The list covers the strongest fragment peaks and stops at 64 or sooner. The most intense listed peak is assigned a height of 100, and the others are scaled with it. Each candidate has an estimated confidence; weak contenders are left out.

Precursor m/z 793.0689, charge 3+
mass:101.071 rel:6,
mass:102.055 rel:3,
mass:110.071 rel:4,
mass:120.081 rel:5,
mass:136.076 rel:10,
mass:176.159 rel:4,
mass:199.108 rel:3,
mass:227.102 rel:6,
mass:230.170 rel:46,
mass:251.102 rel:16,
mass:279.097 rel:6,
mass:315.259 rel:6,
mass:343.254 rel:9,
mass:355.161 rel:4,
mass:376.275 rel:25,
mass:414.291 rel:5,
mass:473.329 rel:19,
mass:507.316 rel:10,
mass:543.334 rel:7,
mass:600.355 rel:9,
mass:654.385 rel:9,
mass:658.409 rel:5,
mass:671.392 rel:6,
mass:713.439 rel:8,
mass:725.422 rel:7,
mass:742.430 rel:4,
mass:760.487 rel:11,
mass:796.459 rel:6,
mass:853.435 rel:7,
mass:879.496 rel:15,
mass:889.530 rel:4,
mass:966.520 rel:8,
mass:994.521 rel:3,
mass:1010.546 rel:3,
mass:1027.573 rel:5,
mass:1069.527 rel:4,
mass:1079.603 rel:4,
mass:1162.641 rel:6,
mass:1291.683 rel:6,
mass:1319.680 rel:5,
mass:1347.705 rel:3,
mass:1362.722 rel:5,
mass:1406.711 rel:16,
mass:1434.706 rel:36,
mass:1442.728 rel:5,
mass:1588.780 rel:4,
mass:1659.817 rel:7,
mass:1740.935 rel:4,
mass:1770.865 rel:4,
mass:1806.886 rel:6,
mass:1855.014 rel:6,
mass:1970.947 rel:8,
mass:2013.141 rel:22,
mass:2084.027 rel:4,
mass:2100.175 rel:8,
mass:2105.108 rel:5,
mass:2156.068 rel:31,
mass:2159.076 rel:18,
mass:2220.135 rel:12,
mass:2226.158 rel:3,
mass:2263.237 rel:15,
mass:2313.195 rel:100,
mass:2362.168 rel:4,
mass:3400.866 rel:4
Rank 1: [+229.1629]-LAEQAERYEDM[+15.9949]AAFMK[+229.1629]
ID confidence: 99%
Modifications: a TMT 6/10/11-plex tag on the N-terminus, oxidation on M11 and a TMT 6/10/11-plex tag on K16
Chemical formula: C98[13C]8H167N23[15N]2O32S2
Calculated mass: 2376.1859 Da
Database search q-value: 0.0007
Residues whose order the peaks leave open: E6-R7, Y8-E9
Ions assigned:
m/z 101.071: imm. Q
m/z 102.055: imm. E
m/z 120.081: imm. F
m/z 136.076: imm. Y
m/z 230.170: intact tag
m/z 315.259: a1
m/z 343.254: b1
m/z 376.275: y1
m/z 414.291: b2
m/z 507.316: y2
m/z 543.334: b3
m/z 654.385: y3
m/z 671.392: b4
m/z 725.422: y4
m/z 742.430: b5
m/z 796.459: y5
m/z 879.496: y6-CH4SO
m/z 994.521: y7-CH4SO
m/z 1010.546: b7-NH3
m/z 1027.573: b7
m/z 1291.683: a9
m/z 1319.680: b9
m/z 1406.711: a10
m/z 1434.706: b10
m/z 1442.728: y10-CH4SO
m/z 1588.780: b12-CH4SO
m/z 1659.817: b13-CH4SO
m/z 1770.865: y13-CH4SO
m/z 1806.886: b14-CH4SO
m/z 1970.947: y15-CH4SO

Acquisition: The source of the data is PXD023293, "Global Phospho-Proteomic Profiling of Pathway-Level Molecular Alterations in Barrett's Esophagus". organism=Homo sapiens. Experimental condition: material: esophageal biopsy; multiplexed: Barrett's esophagus, paired adjacent normal and non-Barrett's control biopsies. Proteolysis: trypsin. Measured on Q Exactive HF-X. Multiply charged fragments may be listed at their singly charged m/z, since the data were charge-deconvoluted.